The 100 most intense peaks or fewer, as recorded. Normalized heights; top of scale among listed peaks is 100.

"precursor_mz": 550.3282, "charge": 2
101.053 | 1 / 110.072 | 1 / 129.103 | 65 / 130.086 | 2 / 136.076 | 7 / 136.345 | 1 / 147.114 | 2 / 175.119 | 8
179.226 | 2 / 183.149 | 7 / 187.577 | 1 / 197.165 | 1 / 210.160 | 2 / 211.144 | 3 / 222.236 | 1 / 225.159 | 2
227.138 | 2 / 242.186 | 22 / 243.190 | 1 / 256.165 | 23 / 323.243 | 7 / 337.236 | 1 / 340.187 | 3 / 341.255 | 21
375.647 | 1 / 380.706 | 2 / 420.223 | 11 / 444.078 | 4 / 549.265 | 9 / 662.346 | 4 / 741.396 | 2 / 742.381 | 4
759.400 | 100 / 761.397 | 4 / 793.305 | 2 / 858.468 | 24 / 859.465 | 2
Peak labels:
175.119,y1 +R
420.223,y4 +GST
662.346,y6 +LE
759.400,y7 +P
858.468,y8 +V
242.186,b2 +LK
341.255,b3 +V
741.396,y7-H2O
225.159,b2-NH3
323.243,b3-H2O
183.149,int(PL-CO)
211.144,int(PL)
340.187,int(PLE)
243.190,b2 isotope
859.465,y8 isotope
Match: LKVPLEGSTR, probability 0.99
Bonds covered: 5 of 9
Protein match: Glutamate--tRNA ligase (gltX, A0A0B7GWK5)
Observed mass: 1098.642 Da
Stretches of unproven order: L1-K2, L5-E6, G7-T9

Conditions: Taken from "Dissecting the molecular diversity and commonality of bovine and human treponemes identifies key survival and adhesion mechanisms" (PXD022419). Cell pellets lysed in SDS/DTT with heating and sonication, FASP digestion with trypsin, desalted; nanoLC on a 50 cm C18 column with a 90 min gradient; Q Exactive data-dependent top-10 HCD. Recorded for this sample: material: cell pellet. The proteins were cleaved with trypsin. Acquisition instrument: Q Exactive.